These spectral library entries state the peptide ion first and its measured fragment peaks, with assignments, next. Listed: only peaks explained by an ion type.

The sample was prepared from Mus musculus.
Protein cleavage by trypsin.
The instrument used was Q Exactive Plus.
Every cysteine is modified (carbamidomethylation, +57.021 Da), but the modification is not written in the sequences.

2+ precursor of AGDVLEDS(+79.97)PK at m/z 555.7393
768.317 : 100% = y6
670.340 : 89% = y6-H3PO4
637.222 : 32% = y5-H2O
244.093 : 23% = b3
867.383 : 22% = y7
884.439 : 21% = y8-H3PO4
982.407 : 18% = y8
428.213 : 17% = y4-H3PO4
655.234 : 17% = y5
315.166 : 12% = a4
244.165 : 6% = y2
526.191 : 5% = y4
313.187 : 3% = y3-H3PO4
411.163 : 3% = y3
343.162 : 2% = b4
129.066 : 2% = b2
272.123 : 2% = GDV internal
Estimated confidence: high, 99%